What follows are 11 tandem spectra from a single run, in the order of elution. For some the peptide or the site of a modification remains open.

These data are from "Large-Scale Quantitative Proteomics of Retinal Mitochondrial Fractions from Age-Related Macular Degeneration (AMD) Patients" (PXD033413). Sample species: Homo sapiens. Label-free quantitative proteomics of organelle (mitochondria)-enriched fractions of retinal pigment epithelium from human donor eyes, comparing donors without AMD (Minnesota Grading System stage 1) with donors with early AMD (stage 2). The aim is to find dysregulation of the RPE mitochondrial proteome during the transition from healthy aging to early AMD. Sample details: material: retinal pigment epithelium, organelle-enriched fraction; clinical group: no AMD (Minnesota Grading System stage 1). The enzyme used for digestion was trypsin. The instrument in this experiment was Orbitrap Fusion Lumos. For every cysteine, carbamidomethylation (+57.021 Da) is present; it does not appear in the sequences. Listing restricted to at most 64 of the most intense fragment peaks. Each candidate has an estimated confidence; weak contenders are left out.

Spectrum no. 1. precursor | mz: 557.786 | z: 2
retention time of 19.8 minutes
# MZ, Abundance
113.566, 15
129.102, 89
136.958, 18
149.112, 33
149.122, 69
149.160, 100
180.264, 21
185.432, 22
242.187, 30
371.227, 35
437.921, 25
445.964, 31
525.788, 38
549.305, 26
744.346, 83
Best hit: LKEPHTM[+15.9949]SR
Estimated probability: 90%
Other contenders: none close
Ion assignments: 242.187 (b2), 371.227 (b3), 525.788 (prec-64^2+), 744.346 (y6)

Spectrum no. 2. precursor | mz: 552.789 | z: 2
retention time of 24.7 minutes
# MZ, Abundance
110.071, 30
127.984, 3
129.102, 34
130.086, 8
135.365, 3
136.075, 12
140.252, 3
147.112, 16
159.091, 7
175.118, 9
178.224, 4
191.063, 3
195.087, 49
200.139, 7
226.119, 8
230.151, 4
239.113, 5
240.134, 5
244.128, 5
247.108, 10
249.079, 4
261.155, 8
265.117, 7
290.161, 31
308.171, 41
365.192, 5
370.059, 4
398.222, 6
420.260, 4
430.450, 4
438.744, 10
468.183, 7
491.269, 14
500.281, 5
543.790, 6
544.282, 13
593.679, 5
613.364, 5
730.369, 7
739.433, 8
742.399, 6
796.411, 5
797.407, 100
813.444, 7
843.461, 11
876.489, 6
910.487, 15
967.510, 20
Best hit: HGIPMSHVAR
Estimated probability: 90%
Other contenders: none close
Ion assignments: 110.071 (immonium H), 175.118 (y1), 195.087 (b2), 290.161 (b3-18), 308.171 (b3), 797.407 (y7), 910.487 (y8), 967.510 (y9)

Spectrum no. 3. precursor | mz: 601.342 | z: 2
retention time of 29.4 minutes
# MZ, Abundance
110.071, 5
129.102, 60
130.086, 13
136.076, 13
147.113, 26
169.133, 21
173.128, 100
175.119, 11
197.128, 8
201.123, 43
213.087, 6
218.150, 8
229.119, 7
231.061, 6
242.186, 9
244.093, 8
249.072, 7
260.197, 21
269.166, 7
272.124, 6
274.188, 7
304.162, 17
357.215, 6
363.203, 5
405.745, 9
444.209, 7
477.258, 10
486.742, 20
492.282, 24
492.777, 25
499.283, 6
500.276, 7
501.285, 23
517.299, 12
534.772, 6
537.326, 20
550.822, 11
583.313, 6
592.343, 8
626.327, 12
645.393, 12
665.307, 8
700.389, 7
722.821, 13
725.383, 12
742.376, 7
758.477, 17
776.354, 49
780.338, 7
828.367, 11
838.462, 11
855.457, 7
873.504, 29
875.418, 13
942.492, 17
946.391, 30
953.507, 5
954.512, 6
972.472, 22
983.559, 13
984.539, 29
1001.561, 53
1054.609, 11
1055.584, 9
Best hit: TVQDLKQEIK
Estimated probability: 99%
Other contenders: none close
Ion assignments: 129.102 (y1-18), 130.086 (y1-17), 147.113 (y1), 173.128 (a2), 201.123 (b2), 229.119 (internal DL), 242.186 (y2-18), 244.093 (internal QD), 260.197 (y2), 357.215 (internal DLK), 444.209 (b4), 492.282 (y8-18^2+), 492.777 (y8-17^2+), 499.283 (y4-18), 500.276 (y4-17), 501.285 (y8^2+), 517.299 (y4), 550.822 (y9^2+), 592.343 (prec-18^2+), 645.393 (y5), 758.477 (y6), 873.504 (y7), 942.492 (b8), 983.559 (y8-18), 984.539 (y8-17), 1001.561 (y8)

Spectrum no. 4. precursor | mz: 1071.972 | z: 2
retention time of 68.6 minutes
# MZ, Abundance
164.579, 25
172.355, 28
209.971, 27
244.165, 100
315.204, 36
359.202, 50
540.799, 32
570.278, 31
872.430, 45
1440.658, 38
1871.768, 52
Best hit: IENRFPDEATCMGFCAPK
Estimated probability: 60%
Other contenders: none of these (confidence 40%)
Ion assignments: 244.165 (y2), 315.204 (y3), 872.430 (b7)

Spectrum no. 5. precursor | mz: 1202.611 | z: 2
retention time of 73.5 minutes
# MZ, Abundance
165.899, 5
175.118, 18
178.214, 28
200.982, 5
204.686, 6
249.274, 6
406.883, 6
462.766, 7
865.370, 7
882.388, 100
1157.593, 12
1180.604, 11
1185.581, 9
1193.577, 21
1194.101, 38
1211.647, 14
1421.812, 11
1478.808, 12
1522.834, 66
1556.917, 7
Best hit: RQPCAGPDTPIPPASHFSLSLR
Estimated probability: 60%
Other contenders: none of these (confidence 40%)
Ion assignments: 175.118 (y1), 865.370 (b8-17), 882.388 (b8), 1193.577 (b11), 1194.101 (prec-17^2+), 1211.647 (y11), 1421.812 (y13), 1522.834 (y14)

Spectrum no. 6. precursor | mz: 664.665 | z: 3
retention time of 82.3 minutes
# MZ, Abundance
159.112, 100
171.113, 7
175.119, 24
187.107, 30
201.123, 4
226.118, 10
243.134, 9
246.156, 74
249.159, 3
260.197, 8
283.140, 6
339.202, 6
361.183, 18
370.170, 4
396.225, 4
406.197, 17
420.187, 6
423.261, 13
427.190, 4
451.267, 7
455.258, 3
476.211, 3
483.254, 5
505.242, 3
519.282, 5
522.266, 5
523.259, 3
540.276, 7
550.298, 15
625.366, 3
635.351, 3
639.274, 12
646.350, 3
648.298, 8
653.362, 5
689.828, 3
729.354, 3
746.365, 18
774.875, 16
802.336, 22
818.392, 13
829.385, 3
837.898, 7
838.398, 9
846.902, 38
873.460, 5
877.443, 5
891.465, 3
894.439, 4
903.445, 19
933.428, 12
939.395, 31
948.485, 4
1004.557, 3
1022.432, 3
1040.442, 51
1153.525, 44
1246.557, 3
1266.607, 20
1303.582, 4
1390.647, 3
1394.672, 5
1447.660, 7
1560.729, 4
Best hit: SVIGSGPQLLTHYYDDAR
Estimated probability: 99%
Other contenders: none close
Ion assignments: 159.112 (a2), 171.113 (internal IG), 175.119 (y1), 187.107 (b2), 226.118 (internal PQ), 246.156 (y2), 283.140 (internal GPQ), 339.202 (b4-18), 361.183 (y3), 370.170 (internal SGPQ), 396.225 (internal GPQL), 476.211 (y4), 483.254 (b6-18), 639.274 (y5), 746.365 (y12^2+), 774.875 (y13^2+), 802.336 (y6), 818.392 (y14^2+), 837.898 (y15-18^2+), 838.398 (y15-18^2+ iso1), 846.902 (y15^2+), 894.439 (y16-18^2+), 903.445 (y16^2+), 939.395 (y7), 1022.432 (y8-18), 1040.442 (y8), 1153.525 (y9), 1266.607 (y10), 1394.672 (y11)

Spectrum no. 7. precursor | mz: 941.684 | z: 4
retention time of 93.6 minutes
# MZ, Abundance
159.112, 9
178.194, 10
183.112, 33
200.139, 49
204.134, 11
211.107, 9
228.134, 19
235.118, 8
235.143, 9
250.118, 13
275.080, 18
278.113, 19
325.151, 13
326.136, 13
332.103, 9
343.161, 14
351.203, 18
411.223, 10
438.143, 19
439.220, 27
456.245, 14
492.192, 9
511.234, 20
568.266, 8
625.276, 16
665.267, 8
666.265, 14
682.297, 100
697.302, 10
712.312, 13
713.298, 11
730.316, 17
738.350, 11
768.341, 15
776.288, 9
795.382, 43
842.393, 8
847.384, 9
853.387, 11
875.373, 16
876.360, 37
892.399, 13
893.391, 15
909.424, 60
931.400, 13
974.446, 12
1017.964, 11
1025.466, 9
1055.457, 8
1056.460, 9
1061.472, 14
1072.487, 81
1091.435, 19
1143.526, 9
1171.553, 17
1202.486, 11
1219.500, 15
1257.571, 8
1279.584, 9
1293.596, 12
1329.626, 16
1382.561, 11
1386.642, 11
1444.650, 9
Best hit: QVDLCNYVSVNGATAHPHIENDGTVYNIGNCFGK
Estimated probability: 99%
Other contenders: none close
Ion assignments: 200.139 (a2), 204.134 (y2), 211.107 (b2-17), 228.134 (b2), 235.118 (internal HP), 250.118 (internal NY-28), 275.080 (internal CN), 278.113 (internal NY), 325.151 (b3-18), 326.136 (b3-17), 332.103 (internal GNC), 343.161 (b3), 351.203 (y3), 438.143 (internal CNY), 439.220 (b4-17), 456.245 (b4), 511.234 (y4), 625.276 (y5), 665.267 (y6-17), 682.297 (y6), 712.312 (b6-18), 713.298 (b6-17), 730.316 (b6), 795.382 (y7), 875.373 (b7-18), 876.360 (b7-17), 892.399 (y8-17), 909.424 (y8), 974.446 (b8-18), 1017.964 (y18^2+), 1055.457 (y9-17), 1056.460 (y9-17 iso1), 1061.472 (b9-18), 1072.487 (y9), 1171.553 (y10), 1293.596 (y24^2+), 1329.626 (y12), 1386.642 (y26^2+), 1444.650 (y13)
Probable second peptide in the scan: SMDEANQPLLTDQYQCYAEEYEK (3+), giving 697.302 (y5), 768.341 (y6), 776.288 (b7), 931.400 (y7), 1091.435 (y8), 1219.500 (y9), 1382.561 (y10)

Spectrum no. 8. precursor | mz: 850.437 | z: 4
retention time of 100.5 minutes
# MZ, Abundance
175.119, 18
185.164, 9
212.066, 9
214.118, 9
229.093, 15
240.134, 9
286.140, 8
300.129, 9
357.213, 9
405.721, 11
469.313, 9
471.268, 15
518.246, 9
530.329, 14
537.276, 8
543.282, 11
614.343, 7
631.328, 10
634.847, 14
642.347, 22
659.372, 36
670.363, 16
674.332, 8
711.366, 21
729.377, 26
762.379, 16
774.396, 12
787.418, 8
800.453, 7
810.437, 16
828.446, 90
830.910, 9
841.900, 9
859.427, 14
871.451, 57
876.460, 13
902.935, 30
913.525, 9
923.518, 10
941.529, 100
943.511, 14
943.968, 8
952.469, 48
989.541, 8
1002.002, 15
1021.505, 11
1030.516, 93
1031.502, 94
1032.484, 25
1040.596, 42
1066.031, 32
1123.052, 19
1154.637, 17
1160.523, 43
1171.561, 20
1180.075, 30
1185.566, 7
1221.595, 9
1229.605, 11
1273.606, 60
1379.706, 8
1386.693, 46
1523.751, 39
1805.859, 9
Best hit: KEVGEVSVLVNNAGVVSGHHLLECPDELIER
Estimated probability: 99%
Other contenders: none close
Ion assignments: 175.119 (y1), 214.118 (internal VN), 229.093 (internal NN), 240.134 (b2-18), 286.140 (internal EVG), 300.129 (internal NNA), 357.213 (b3), 405.721 (b8-18^2+), 471.268 (b9^2+), 530.329 (y4), 543.282 (b5), 634.847 (b12^2+), 642.347 (b6), 659.372 (y5), 670.363 (b13^2+), 711.366 (b7-18), 729.377 (b7), 762.379 (y12^2+), 774.396 (y6), 800.453 (a8), 810.437 (b8-18), 828.446 (b8), 830.910 (y13^2+), 859.427 (y14^2+), 871.451 (y7), 902.935 (y15^2+), 923.518 (b9-18), 941.529 (b9), 952.469 (y16^2+), 1002.002 (y17^2+), 1021.505 (y18-18^2+), 1030.516 (y18^2+), 1040.596 (b10), 1066.031 (y19^2+), 1123.052 (y20^2+), 1154.637 (b11), 1160.523 (y9), 1171.561 (y21-17^2+), 1180.075 (y21^2+), 1229.605 (y22^2+), 1273.606 (y10), 1379.706 (b14-17), 1386.693 (y11), 1523.751 (y12)

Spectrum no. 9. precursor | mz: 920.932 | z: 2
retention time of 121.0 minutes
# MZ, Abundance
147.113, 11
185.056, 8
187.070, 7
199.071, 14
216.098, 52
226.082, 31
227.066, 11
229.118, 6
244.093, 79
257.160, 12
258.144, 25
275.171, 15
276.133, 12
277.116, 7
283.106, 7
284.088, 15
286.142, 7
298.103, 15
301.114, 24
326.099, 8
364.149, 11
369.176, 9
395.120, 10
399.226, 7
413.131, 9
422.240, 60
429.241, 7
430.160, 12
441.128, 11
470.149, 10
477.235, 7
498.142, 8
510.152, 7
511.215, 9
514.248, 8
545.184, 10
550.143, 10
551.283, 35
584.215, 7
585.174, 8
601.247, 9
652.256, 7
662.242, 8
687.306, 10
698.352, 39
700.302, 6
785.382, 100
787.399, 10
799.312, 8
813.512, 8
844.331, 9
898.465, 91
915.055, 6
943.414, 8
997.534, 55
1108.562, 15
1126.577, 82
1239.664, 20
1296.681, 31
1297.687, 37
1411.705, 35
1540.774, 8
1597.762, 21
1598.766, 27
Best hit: NEGEDGLEVLSFEFQK
Estimated probability: 99%
Other contenders: none close
Ion assignments: 147.113 (y1), 187.070 (internal EG), 216.098 (a2), 226.082 (b2-18), 227.066 (b2-17), 229.118 (internal EV), 244.093 (b2), 257.160 (y2-18), 258.144 (y2-17), 275.171 (y2), 276.133 (internal FQ), 277.116 (internal FE), 283.106 (b3-18), 284.088 (b3-17), 286.142 (internal DGL), 301.114 (b3), 364.149 (internal SFE), 399.226 (internal GLEV), 413.131 (b4-17), 422.240 (y3), 430.160 (b4), 477.235 (internal LSFE), 511.215 (internal SFEF), 545.184 (b5), 551.283 (y4), 585.174 (b6-17), 698.352 (y5), 785.382 (y6), 844.331 (b8), 898.465 (y7), 997.534 (y8), 1108.562 (y9-18), 1126.577 (y9), 1239.664 (y10), 1296.681 (y11), 1297.687 (y11 iso1), 1411.705 (y12), 1597.762 (y14), 1598.766 (y14 iso1)

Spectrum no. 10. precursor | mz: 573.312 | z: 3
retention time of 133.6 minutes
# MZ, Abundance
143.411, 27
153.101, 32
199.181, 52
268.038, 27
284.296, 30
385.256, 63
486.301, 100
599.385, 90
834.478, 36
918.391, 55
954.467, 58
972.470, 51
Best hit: DFIHTASISFLTPLR
Estimated probability: 90%
Other contenders: none close
Ion assignments: 385.256 (y3), 486.301 (y4), 599.385 (y5), 954.467 (b9-18), 972.470 (b9)

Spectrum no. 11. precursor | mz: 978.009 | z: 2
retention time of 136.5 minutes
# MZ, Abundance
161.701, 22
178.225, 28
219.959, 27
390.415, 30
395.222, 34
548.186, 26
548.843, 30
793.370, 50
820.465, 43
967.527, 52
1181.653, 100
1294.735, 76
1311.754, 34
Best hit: EAMTDIITLFGLSSNSKK
Estimated probability: 60%
Other contenders: none of these (confidence 40%)
Ion assignments: 820.465 (y8), 967.527 (y9), 1181.653 (y11), 1294.735 (y12)